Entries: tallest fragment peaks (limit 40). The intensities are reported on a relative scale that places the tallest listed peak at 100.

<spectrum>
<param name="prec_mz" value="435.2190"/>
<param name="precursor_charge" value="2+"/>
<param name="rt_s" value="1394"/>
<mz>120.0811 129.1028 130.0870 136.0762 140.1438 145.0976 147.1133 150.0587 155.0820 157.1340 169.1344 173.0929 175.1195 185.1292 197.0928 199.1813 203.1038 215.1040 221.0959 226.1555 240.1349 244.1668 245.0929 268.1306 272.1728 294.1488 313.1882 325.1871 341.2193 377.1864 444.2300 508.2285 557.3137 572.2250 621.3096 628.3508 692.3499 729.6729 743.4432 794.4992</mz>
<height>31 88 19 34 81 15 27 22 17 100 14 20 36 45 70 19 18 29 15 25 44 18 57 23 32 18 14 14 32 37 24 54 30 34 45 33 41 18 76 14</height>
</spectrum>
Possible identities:
1. LAIMM(ox)M(ox)K (confidence 0.55)
2. LAIM(ox)MM(ox)K (confidence 0.35)
Same sequence; the site is what is uncertain.
Protein match: Pescadillo homolog (PES1, O00541); Position in protein: 535-541; Species: Homo sapiens; Measured neutral mass: 868.423 Da
Fragment annotation, taking the likeliest candidate: 147.1133: y1, 294.1488: y2, 572.2250: y4, 185.1292: b2, 129.1028: y1-H2O, 130.0870: y1-NH3, 377.1864: y3-CH4SO, 508.2285: y4-CH4SO, 621.3096: y5-CH4SO, 692.3499: y6-CH4SO, 157.1340: a2

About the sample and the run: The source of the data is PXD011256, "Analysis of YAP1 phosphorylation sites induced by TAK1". The analysed material came from Homo sapiens. The sample: strain: HEK293T; material: cells; genotype: Flag-YAP with HA-TAK1 overexpression; extract: anti-Flag immunoprecipitate (YAP). Digestion of the proteins employed trypsin. Mass spectrometer LTQ Orbitrap Elite, fragmentation HCD.